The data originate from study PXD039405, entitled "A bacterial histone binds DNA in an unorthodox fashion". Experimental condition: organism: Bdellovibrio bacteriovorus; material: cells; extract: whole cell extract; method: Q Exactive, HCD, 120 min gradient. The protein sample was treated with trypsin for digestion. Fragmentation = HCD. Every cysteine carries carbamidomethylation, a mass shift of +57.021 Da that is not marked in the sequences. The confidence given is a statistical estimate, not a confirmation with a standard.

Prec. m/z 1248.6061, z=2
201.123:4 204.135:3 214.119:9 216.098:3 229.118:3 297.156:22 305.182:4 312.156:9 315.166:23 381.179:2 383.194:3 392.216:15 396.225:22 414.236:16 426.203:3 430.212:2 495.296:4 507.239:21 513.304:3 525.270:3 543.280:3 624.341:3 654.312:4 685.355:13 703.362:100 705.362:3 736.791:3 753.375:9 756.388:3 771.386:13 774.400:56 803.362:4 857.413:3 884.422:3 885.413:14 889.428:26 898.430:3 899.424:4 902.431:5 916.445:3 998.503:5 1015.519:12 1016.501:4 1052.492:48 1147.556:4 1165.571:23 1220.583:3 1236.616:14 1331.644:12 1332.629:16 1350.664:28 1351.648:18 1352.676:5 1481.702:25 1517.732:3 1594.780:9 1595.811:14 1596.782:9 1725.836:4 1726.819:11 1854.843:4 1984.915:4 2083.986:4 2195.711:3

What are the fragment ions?
201.123 -> internal-TV; 204.135 -> y2; 214.119 -> b2; 216.098 -> internal-NT; 229.118 -> internal-VE; 297.156 -> b3-H2O; 305.182 -> y3; 312.156 -> internal-PVD; 315.166 -> b3; 383.194 -> internal-DAPV; 392.216 -> y4; 396.225 -> b4-H2O; 414.236 -> b4; 430.212 -> internal-LMNA; 495.296 -> b5-H2O; 507.239 -> y5; 513.304 -> b5; 624.341 -> b6-H2O; 685.355 -> y7-H2O; 703.362 -> y7; 753.375 -> b7-H2O; 756.388 -> y8-H2O; 771.386 -> b7; 774.400 -> y8; 884.422 -> b8-H2O; 885.413 -> b8-NH3; 889.428 -> y9; 902.431 -> b8; 998.503 -> b9-NH3; 1015.519 -> b9; 1052.492 -> y10; 1147.556 -> y11-H2O; 1165.571 -> y11; 1236.616 -> y12; 1331.644 -> b12; 1332.629 -> y13-H2O; 1350.664 -> y13; 1481.702 -> y14; 1594.780 -> y15; 1725.836 -> y16; 1854.843 -> y17

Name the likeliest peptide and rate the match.
VNTVVEEMLMNAIYDAPVDSTGK, probability 99%

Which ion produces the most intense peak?
For m/z 703.362, the assignment is y7: the last 7 residues (PVDSTGK), charge 1+.

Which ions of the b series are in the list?
b2, b3, b4, b5, b7, b8, b9 and b12.

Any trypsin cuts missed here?
No missed cleavages.